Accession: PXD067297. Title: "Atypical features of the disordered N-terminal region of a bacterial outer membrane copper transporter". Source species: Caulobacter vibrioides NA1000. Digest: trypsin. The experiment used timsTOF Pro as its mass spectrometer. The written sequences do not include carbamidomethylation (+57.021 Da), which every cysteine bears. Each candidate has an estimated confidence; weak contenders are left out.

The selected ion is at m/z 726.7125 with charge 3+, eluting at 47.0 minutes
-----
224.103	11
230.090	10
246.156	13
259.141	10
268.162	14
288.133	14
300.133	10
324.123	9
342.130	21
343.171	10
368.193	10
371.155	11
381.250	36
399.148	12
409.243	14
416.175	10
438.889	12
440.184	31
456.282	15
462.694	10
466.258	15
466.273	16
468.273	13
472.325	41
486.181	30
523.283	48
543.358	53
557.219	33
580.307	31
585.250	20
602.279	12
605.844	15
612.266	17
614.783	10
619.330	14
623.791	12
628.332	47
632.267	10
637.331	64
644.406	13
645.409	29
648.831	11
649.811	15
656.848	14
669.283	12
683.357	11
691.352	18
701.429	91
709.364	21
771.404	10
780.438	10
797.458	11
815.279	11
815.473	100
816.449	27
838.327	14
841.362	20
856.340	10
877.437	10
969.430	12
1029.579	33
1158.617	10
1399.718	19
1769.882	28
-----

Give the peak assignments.
246.156 = y2+ | 472.325 = y4+ | 543.358 = y5+ | 644.406 = y6+ | 701.429 = y7+ | 815.473 = y8+ | 1029.579 = y10+ | 1158.617 = y11+ | 628.332 = y12++ | 656.848 = y13++ | 1399.718 = y14+ | 771.404 = y16++ | 1769.882 = y20+ | 409.243 = b4+ | 466.273 = b5+ | 523.283 = b6+ | 580.307 = b7+ | 637.331 = b8+ | 797.458 = y8-H2O+ | 619.330 = b8-H2O+ | 691.352 = b9-NH3+ | 268.162 = a3+ | 381.250 = a4+ | 342.130 = PED internal | 371.155 = SGPE internal | 399.148 = GPED internal | 612.266 = PEDVNG internal

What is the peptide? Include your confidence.
1. (pyro)-QLALGGGGAASGPEDVNGTALIAR	secure

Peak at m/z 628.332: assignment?
The ion observed at m/z 628.332 is y12++. It represents the last 12 residues (PEDVNGTALIAR), charge 2+.

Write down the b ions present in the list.
b4, b5, b6, b7 and b8.

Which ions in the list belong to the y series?
y2, y4, y5, y6, y7, y8, y10, y11, y12, y13, y14, y16 and y20.